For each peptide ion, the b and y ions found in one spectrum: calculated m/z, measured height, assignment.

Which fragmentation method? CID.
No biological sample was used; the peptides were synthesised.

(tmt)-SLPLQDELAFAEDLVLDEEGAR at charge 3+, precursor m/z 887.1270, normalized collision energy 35
303.178,100 (y3)
317.202,40 (b1)
430.286,140 (b2)
432.220,120 (y4)
558.780,40 (y10^2)
561.263,280 (y5)
640.423,80 (b4)
658.820,120 (y12^2)
676.290,999 (y6)
732.354,60 (y13^2)
767.873,60 (y14^2)
768.482,100 (b5)
789.374,679 (y7)
824.415,40 (y15^2)
946.450,40 (y17^2)
1001.526,100 (y9)
1012.551,60 (b7)
1115.547,40 (y20^2)
1116.553,80 (y10)
1125.635,100 (b8)
1196.672,300 (b9)
1245.596,100 (y11)
1316.633,80 (y12)
1343.741,220 (b10)
1414.778,120 (b11)
1463.701,40 (y13)
1543.821,20 (b12)
1658.848,40 (b13)
1871.000,40 (b15)

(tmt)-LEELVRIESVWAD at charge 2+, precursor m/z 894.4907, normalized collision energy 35
343.254,60 (b1)
391.161,30 (y3)
472.297,70 (b2)
485.300,60 (b6^2)
488.248,10 (y8^2)
541.842,50 (b7^2)
577.262,30 (y5)
594.325,20 (y10^2)
601.339,90 (b3)
606.363,170 (b8^2)
649.880,90 (b9^2)
699.414,390 (b10^2)
706.304,70 (y6)
714.424,160 (b4)
723.367,40 (y12^2)
792.453,729 (b11^2)
813.492,160 (b5)
819.388,90 (y7)
827.972,999 (b12^2)
969.593,50 (b6)
975.489,50 (y8)
1074.558,70 (y9)
1082.677,30 (b7)
1187.642,60 (y10)
1211.720,60 (b8)
1298.752,50 (b9)
1316.684,80 (y11)
1397.820,130 (b10)
1445.727,70 (y12)
1583.899,20 (b11)

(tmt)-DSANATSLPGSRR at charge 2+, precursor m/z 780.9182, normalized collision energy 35
345.197,80 (b1)
432.229,20 (b2)
503.266,10 (b3)
572.326,50 (y5)
608.823,999 (y12^2)
617.309,40 (b4)
685.410,30 (y6)
688.346,30 (b5)
693.862,110 (b12^2)
789.394,20 (b6)
873.490,10 (y8)
876.426,40 (b7)
944.527,20 (y9)
989.510,80 (b8)
1216.639,50 (y12)
1386.718,160 (b12)

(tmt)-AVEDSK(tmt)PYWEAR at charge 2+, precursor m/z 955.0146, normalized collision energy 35
301.207,90 (b1)
375.199,20 (y3)
400.276,100 (b2)
529.318,170 (b3)
544.821,50 (b6^2)
561.278,40 (y4)
589.830,20 (y7^2)
633.346,909 (y8^2)
644.345,979 (b4)
674.879,60 (b8^2)
690.859,100 (y9^2)
724.341,30 (y5)
731.377,60 (b5)
755.380,40 (y10^2)
767.919,90 (b9^2)
804.915,90 (y11^2)
821.394,480 (y6)
832.440,220 (b10^2)
867.959,200 (b11^2)
1088.635,290 (b6)
1178.652,80 (y7)
1265.684,999 (y8)
1348.751,40 (b8)
1380.711,140 (y9)
1509.754,120 (y10)
1534.831,40 (b9)
1608.822,80 (y11)
1663.873,200 (b10)
1734.910,100 (b11)

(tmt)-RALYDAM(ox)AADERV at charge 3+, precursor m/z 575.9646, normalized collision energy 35
274.187,38 (y2)
403.230,500 (y3)
404.187,102 (y7^2)
424.745,512 (b5^2)
460.264,38 (b6^2)
518.257,13 (y4)
533.781,51 (b7^2)
589.294,13 (y5)
604.818,26 (b9^2)
660.331,38 (y6)
662.332,999 (b10^2)
726.853,38 (b11^2)
848.483,26 (b5)
878.404,77 (y8)

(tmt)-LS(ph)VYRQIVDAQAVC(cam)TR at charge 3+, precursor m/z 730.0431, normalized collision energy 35
276.167,20 (y2)
303.655,10 (y5^2)
343.254,110 (b1)
403.203,10 (y7^2)
436.197,90 (y3)
464.746,130 (b5^2)
510.253,60 (b2)
528.776,200 (b6^2)
535.266,130 (y4)
566.793,20 (y10^2)
585.318,430 (b7^2)
606.303,160 (y5)
609.321,30 (b3)
630.822,50 (y11^2)
634.852,240 (b8^2)
692.365,999 (b9^2)
708.872,529 (y12^2)
734.361,80 (y6)
772.384,70 (b4)
790.404,160 (y13^2)
791.913,150 (b11^2)
805.398,799 (y7)
827.432,270 (b12^2)
839.938,480 (y14^2)
876.966,110 (b13^2)
920.425,340 (y8)
923.438,40 (y15^2)
928.485,30 (b5)
956.981,20 (b14^2)
1007.505,70 (b15^2)
1019.494,250 (y9)
1056.544,10 (b6)
1132.578,50 (y10)
1169.628,20 (b7)
1260.636,90 (y11)

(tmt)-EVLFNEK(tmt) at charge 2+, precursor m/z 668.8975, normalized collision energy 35
359.213,899 (b1)
376.276,519 (y1)
440.260,40 (y5^2)
458.281,839 (b2)
489.795,10 (y6^2)
505.318,250 (y2)
571.365,809 (b3)
619.361,609 (y3)
718.434,390 (b4)
766.430,999 (y4)
832.477,240 (b5)
879.514,909 (y5)
961.519,460 (b6)
978.582,679 (y6)

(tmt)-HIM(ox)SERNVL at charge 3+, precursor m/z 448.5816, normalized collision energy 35
132.102,39 (y1)
184.118,13 (b1^2)
231.170,26 (y2)
240.660,91 (b2^2)
314.178,246 (b3^2)
345.213,13 (y3)
357.694,39 (b4^2)
359.198,26 (y6^2)
367.229,636 (b1)
422.215,130 (b5^2)
432.716,52 (y7^2)
480.313,285 (b2)
489.258,156 (y8^2)
500.266,39 (b6^2)
501.314,78 (y4)
557.287,441 (b7^2)
606.821,999 (b8^2)
627.349,13 (b3)
630.357,52 (y5)
717.389,389 (y6)
864.424,65 (y7)

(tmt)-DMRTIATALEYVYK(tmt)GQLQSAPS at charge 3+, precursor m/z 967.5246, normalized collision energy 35
345.197,50 (b1)
545.300,25 (b8^2)
602.314,50 (y6)
666.363,175 (b10^2)
730.373,25 (y7)
747.895,225 (b11^2)
785.427,25 (y12^2)
787.394,25 (y8)
797.429,250 (b12^2)
849.949,25 (y13^2)
878.961,100 (b13^2)
906.491,75 (y14^2)
917.508,50 (b6)
1057.590,524 (b14^2)
1086.100,75 (b15^2)
1144.652,50 (y9)
1150.130,225 (b16^2)
1206.672,225 (b17^2)
1270.701,225 (b18^2)
1278.688,150 (y21^2)
1307.716,50 (y10)
1314.217,150 (b19^2)
1331.719,25 (b10)
1349.736,999 (b20^2)